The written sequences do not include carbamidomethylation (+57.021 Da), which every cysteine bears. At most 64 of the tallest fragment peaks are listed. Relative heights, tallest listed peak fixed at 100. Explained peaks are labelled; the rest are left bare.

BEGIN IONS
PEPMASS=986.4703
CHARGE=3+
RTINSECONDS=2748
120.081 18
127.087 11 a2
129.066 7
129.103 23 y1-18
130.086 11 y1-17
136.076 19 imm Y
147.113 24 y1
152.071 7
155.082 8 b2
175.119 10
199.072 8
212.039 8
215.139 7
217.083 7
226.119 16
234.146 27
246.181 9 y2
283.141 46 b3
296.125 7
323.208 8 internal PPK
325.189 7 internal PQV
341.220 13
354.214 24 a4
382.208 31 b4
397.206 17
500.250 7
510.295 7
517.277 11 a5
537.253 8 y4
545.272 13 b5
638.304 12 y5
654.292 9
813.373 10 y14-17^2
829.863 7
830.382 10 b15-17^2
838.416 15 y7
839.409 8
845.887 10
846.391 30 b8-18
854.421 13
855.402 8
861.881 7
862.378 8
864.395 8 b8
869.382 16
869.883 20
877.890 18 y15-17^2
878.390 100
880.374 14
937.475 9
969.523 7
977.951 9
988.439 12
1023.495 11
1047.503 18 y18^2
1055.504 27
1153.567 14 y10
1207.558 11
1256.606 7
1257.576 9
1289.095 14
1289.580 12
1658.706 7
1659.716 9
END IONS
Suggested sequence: GPQVYTM(+15.99)APPKEEMTQSQ(+0.98)VSITCMVK
Probability correct: 80%
Competing matches: GPQVYTMAPPKEEM(+15.99)TQSQ(+0.98)VSITCMVK, 5%; anything else, 15%
The peaks do not settle the modification site.
Measured neutral mass: 2956.389 Da

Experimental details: Species: Homo sapiens. Sample conditions: strain: BT-549; material: cells; genotype: Flag-STING expression; treatment: anti-Flag immunoprecipitation. enzyme=trypsin. Spectra were recorded on LTQ Orbitrap Elite using HCD fragmentation.